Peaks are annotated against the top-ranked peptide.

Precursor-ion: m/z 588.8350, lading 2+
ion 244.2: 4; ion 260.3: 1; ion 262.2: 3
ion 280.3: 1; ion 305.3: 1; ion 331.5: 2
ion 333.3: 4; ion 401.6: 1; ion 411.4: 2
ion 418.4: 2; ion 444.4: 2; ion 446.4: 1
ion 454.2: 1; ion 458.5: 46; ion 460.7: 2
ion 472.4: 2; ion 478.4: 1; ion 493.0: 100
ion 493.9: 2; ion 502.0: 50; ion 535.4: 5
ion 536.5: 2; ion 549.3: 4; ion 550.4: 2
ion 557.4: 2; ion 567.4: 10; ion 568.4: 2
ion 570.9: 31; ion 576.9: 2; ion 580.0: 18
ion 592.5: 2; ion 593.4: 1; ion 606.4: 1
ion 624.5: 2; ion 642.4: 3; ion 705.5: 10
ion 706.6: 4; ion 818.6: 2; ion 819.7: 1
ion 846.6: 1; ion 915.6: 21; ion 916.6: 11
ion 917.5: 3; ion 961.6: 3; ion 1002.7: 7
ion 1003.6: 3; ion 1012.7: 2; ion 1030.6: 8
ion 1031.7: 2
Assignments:
y10-18^2 493.0
y10^2 502.0
y9^2 458.5
y9 915.6
p-18^2 580.0
y9 13C 916.6
b6-18 567.4
y7 705.5
b11 1030.6
y5 535.4
b3-18 244.2
y7 13C 706.6
b3 262.2
b7 642.4
b10 917.5
b11 13C 1031.7
y8 818.6
b5 472.4
a6 557.4
y5 13C 536.5
y4 478.4
y8 13C 819.7
Suggested sequence: SSSPILGGFAIK (prob. 0.99)
Modified residues: none
Backbone bonds with an ion: 8 of 11
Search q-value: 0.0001
Measured neutral mass: 1175.655 Da

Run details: Organisms in this study: Bathymodiolus thermophilus and Bathymodiolus azoricus. The sample: material: gill tissue. The proteins underwent trypsin digestion. The fragment scans are low resolution (about ±0.5 m/z).